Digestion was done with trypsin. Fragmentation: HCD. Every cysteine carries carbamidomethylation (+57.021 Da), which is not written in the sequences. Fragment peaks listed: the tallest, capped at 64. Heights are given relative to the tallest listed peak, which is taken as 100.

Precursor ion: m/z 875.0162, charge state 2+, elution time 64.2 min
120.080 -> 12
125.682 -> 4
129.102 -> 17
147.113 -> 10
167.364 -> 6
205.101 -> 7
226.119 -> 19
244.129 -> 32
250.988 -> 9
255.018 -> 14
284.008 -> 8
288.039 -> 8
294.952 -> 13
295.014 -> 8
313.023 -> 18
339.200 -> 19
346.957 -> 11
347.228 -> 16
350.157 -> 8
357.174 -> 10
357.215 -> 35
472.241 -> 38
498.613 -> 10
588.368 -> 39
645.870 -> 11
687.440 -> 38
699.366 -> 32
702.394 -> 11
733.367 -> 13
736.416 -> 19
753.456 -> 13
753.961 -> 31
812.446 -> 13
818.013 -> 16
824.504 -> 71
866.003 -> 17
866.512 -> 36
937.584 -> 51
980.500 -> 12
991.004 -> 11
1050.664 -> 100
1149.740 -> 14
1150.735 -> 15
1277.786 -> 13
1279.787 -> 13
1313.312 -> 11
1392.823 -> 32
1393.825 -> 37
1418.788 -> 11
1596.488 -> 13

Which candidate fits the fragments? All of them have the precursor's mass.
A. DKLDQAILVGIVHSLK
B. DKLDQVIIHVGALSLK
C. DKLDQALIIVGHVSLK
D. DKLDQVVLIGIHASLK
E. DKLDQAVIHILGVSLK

B, i.e. DKLDQVIIHVGALSLK. The counts of b and y ions that match are 9 for A, 16 for B, 9 for C, 11 for D and 9 for E.

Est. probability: 0.99
Fragment ions:
y1-H2O+	129.102
y1+	147.113
b2-H2O+	226.119
b2+	244.129
b3-H2O+	339.200
y3+	347.228
int(LDQ)	357.174
b3+	357.215
b4+	472.241
y6+	588.368
y7+	687.440
b6+	699.366
b14-H2O++	736.416
y14++	753.456
b7+	812.446
y8+	824.504
prec-H2O++	866.003
prec-NH3++	866.512
y9+	937.584
y10+	1050.664
y11+	1149.740
y11+ 13C	1150.735
y12+	1277.786
y13+	1392.823
y13+ 13C	1393.825